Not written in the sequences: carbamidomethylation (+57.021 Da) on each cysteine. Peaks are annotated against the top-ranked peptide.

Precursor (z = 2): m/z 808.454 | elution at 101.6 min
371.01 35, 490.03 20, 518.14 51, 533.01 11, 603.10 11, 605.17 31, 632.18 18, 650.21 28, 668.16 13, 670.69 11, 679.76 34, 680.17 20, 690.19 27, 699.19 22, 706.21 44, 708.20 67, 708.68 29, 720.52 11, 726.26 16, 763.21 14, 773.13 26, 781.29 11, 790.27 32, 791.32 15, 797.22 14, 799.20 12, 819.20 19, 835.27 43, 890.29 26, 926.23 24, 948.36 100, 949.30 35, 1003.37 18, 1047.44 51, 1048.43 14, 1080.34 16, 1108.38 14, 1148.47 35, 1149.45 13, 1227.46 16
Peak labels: {"371.01": "y3 +PVR", "518.14": "y4 +F", "605.17": "y5 +S", "706.21": "y6 +T", "835.27": "y7 +E", "948.36": "y8 +I", "1047.44": "y9 +V", "1148.47": "y10 +T", "679.76": "y12^2 +PL", "708.20": "y13^2 +G", "668.16": "b7", "781.29": "b8 +I", "670.69": "y12-H2O^2", "650.21": "b7-H2O", "1227.46": "b12-H2O", "799.20": "parent-H2O^2", "949.30": "y8 13C", "1048.43": "y9 13C", "1149.45": "y10 13C"}
Sequence: SLGPLTVIETSFPVR, high, 99%
Formula: C74H122N18O22
Monoisotopic mass: 1614.8981 Da
Matched intensity: 61%
Neutral mass: 1614.893 Da
Residues the ladder does not order: S1-L2, P4-L5, P13-R15

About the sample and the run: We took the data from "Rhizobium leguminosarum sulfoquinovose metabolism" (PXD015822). The biological material was derived from Rhizobium cf. leguminosarum. Sample conditions: material: whole cell lysate; treatment: sulfoquinovose. The digesting enzyme was trypsin. The measurements used LTQ Orbitrap Elite as the mass spectrometer and CID for fragmentation. Fragment masses are of low resolution, good to about 0.5 m/z.